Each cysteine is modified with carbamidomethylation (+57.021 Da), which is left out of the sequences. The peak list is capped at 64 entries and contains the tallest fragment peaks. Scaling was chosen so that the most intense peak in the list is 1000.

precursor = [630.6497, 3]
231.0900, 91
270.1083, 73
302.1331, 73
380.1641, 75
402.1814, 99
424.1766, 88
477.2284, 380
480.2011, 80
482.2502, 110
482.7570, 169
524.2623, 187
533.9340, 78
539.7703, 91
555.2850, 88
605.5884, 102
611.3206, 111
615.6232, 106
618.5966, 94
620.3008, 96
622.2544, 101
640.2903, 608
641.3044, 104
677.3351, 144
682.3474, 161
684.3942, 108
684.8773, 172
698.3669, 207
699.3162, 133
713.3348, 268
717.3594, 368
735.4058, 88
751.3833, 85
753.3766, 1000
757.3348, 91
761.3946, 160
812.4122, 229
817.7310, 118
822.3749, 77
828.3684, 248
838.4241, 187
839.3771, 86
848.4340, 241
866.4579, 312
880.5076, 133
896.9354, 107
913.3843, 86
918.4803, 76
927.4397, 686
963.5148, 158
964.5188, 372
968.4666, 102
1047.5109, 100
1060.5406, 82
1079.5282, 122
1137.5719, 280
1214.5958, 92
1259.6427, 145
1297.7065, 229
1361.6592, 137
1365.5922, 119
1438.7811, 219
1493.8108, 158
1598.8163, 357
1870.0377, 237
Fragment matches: 477.2284: y(4) | 640.2903: y(5) +Y | 753.3766: y(6) +L | 866.4579: y(7) +L | 963.5148: y(8) +P | 539.7703: y(9)++ +D | 838.4241: y(14)++ | 699.3162: b(6) | 812.4122: b(7) +I | 927.4397: b(8) +D | 1137.5719: b(10) +PL | 1060.5406: y(9)-H2O | 698.3669: b(12)-H2O++
Top hit: VDARPCIDPLLYSQDK
Assignment confidence: 0.99
Modified residues: only the fixed ones
Calculated monoisotopic mass: 1888.9353 Da
Error: -4.2 ppm
Intensity explained: 38%
Backbone bonds with an ion: 8 of 15
Protein match: GDP-fucose protein O-fucosyltransferase 2 (Pofut2, Q8VHI3)
Location: 156-171
Protein's organism: Mus musculus

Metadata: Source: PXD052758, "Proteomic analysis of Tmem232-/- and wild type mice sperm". The sample originates from Mus musculus. The study asks how loss of the transmembrane protein TMEM232 causes immotile, malformed sperm and male infertility in mice. Sperm from caudal epididymides of three Tmem232 knockout and three wild-type adult mice were compared by TMT-labelled quantitative proteomics. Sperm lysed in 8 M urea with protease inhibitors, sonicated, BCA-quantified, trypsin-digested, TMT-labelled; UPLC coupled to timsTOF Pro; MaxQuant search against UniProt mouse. The sample: material: sperm from caudal epididymis; time: 8 weeks old; multiplexed genotypes: Tmem232 knockout and wild type. Proteins were cut into peptides with trypsin. Mass spectrometer: timsTOF Pro. Processing: isotope clusters collapsed and converted to charge 1; other peaks left as measured.